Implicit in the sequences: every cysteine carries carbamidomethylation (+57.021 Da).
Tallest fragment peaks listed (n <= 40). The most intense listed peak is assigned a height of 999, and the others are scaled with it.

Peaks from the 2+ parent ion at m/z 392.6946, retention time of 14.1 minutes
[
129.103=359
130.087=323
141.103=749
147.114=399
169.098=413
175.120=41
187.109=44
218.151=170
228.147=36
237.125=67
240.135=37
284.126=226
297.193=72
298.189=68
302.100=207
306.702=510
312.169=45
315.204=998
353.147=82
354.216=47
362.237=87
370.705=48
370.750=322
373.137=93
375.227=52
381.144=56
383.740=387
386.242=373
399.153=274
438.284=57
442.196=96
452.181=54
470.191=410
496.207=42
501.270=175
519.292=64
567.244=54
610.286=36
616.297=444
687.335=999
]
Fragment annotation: 147.114: y1 +K, 218.151: y2 +A, 315.204: y3 +P, 386.242: y4 +A, 501.270: y5 +D, 616.297: y6 +D, 687.335: y7 +A, 169.098: b2 +PA, 284.126: b3 +D, 399.153: b4 +D, 470.191: b5 +A, 567.244: b6 +P, 129.103: y1-H2O, 130.087: y1-NH3, 297.193: y3-H2O, 381.144: b4-H2O, 452.181: b5-H2O, 141.103: a2, 442.196: a5, 240.135: int(APA), 302.100: int(ADD), 373.137: int(ADDA)
Top hit: PADDAPAK [almost certain]
Elemental formula: C33H53N9O13
Calculated monoisotopic mass: 783.3763 Da
Precursor error: -2.1 ppm
Explained intensity: 77%
Cleavages seen: 7 of 7
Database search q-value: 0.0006
Protein: Large ribosomal subunit protein uL22 (LOC113503318, A0A7E5WJV7)
Protein positions: 162-169
Taxon: Trichoplusia ni

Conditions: Taxon: Trichoplusia ni. The sample: strain: High Five cells; material: purified recombinant human UBR4/KCMF1/CALM1 complex with copurified insect proteins; extract: HisTrap affinity and size-exclusion purification. The sample was digested using trypsin. Setup: Orbitrap Exploris 480, HCD.